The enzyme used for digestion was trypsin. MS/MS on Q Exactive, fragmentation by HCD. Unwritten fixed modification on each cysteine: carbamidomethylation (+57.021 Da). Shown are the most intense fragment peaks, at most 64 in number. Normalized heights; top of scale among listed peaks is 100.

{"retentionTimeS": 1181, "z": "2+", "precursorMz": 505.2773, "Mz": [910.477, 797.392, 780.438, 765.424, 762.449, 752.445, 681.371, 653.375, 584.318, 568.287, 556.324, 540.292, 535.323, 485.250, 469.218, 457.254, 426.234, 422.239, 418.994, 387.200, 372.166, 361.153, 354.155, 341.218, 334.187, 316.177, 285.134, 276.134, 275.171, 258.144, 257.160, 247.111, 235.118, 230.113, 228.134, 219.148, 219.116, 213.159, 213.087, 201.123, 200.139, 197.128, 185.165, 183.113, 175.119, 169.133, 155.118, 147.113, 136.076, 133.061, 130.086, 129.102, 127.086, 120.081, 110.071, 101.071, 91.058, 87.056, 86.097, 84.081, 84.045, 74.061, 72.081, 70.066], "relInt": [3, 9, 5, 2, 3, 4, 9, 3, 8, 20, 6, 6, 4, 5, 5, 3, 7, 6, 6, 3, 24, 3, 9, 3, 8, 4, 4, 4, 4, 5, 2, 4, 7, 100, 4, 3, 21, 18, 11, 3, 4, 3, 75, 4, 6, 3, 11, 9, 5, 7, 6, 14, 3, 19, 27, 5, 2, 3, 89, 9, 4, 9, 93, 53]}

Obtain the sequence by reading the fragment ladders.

The precursor at m/z 505.2773, charge 2+, has a neutral mass of 1008.540 Da.

For the y series, read from the C-terminus and start from water plus a proton (19.018):
y1 133.061: +114.043 = N
y2 230.113: +97.052 = P
y4 426.234: +196.121 = possibly P + V (order not shown)
y 797.392: +371.158 = a gap that this step does not resolve
y 910.477: +113.085 = L/I
Between the last y ion and the whole peptide (MH+): 99.07 = V

Take a proton (1.007) as the start and read the b series from the N-terminus:
b2 213.159: +212.152 = possibly L/I + V (order not shown)
b 584.318: +371.159 = a gap that this step does not resolve
b 681.371: +97.053 = P
b 780.438: +99.067 = V
What remains between the final b ion and the whole peptide (MH+, less water)? 211.10 = possibly N + P (order not shown)

So far the sequence reads VL[371.159 Da]PVPN, with masses in place of the unread parts. Any L could be I.

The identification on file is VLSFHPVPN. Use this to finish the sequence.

SFH weighs 371.159, for the gap of 371.159.
Whole peptide: calculated 1008.539 Da, measured 1008.540.

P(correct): 98%
Marked peaks:
- 70.066: immonium P
- 72.081: immonium V
- 86.097: immonium L/I
- 87.056: immonium N
- 110.071: immonium H
- 120.081: immonium F
- 133.061: y1
- 169.133: PV-CO internal
- 183.113: LS-H2O internal
- 185.165: a2
- 197.128: PV internal
- 201.123: LS internal
- 213.087: y2-NH3
- 213.159: b2
- 230.113: y2
- 235.118: HP internal
- 285.134: FH internal
- 334.187: HPV internal
- 354.155: SFH-H2O internal
- 372.166: SFH internal
- 426.234: y4
- 469.218: SFHP internal
- 485.250: LSFH internal
- 556.324: a5
- 584.318: b5
- 653.375: a6
- 681.371: b6
- 752.445: a7
- 780.438: b7
- 797.392: y7
- 910.477: y8